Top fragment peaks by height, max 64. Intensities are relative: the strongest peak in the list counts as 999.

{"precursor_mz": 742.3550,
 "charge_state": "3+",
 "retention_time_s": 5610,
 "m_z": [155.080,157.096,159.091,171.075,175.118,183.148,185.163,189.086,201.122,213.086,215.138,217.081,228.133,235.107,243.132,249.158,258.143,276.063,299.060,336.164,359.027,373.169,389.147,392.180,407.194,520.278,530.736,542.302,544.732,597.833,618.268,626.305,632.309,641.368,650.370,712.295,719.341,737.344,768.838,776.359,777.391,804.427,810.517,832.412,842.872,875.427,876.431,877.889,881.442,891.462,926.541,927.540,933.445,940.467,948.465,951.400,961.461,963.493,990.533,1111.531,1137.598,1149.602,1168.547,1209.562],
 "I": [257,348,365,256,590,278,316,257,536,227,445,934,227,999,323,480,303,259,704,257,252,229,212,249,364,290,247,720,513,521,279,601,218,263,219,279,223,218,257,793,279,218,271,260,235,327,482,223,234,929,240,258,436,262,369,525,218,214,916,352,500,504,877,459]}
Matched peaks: [(175.118, "y1+"), (373.169, "internal-KDE"), (542.302, "y5+"), (544.732, "b10++"), (618.268, "b6+"), (641.368, "y6+"), (804.427, "y7+"), (891.462, "y8+"), (951.400, "b9+"), (990.533, "y9+"), (1137.598, "y10+")]
Top candidate: SSAKDEDAFHFVSYVPVNGR (confidence 0.90)
Modified residues: none; Theoretical neutral mass: 2224.0549 Da; Precursor mass error: -5.3 ppm; Intensity explained: 23%; Bonds covered: 9 of 19; From protein: Ubiquitin carboxyl-terminal hydrolase (UCHL5, A0A671VQX5); Residues the ladder does not order: S1-E6, D7-F9, P16-G19

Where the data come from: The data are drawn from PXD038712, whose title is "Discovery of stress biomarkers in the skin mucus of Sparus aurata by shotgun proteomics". The analysed material came from Sparus aurata. Conditions of this sample: material: skin mucus; treatment: hypoxia. Digestion enzyme: trypsin. The peptides were measured on Q Exactive.